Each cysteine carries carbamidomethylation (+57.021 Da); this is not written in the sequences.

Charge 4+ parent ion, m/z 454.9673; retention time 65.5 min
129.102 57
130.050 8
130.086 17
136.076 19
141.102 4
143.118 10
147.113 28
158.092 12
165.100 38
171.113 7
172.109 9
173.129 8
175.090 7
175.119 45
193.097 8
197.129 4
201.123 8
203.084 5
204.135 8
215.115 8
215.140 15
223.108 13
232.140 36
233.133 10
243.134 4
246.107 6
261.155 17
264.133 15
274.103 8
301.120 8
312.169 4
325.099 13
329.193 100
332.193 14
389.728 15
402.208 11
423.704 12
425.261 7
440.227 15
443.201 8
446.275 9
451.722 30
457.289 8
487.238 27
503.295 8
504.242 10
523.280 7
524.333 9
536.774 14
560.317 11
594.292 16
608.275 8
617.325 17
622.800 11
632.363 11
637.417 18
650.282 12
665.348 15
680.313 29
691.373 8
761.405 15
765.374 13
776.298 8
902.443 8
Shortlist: {"KGVSYTEHAVDGDEPGR": 0.99}
Mods: none
Calculated mass: 1815.8388 Da
Mass error: +0.7 ppm
Share of listed intensity explained: 46%
Neutral mass: 1815.840 Da
Order not fixed by the main ion series: K1-E7
Peaks accounted for: immonium Y = 136.076, internal-AV-28 = 143.118, y1-17 = 158.092, y3(2+) = 165.100, internal-AV = 171.113, y1 = 175.119, y2-17 = 215.115, y2 = 232.140, y3-17 = 312.169, y3 = 329.193, y4-18 = 440.227, b8(2+) = 451.722, b9(2+) = 487.238, b10(2+) = 536.774, b11(2+) = 594.292, b12(2+) = 622.800, b13(2+) = 680.313, b7 = 765.374, b8 = 902.443

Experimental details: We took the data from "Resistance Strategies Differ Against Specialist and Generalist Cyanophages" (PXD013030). Sample details: organism: Synechococcus; treatment: cyanophage infection. Proteolysis was carried out with trypsin. Tandem mass spectra were obtained on Q Exactive by means of HCD fragmentation.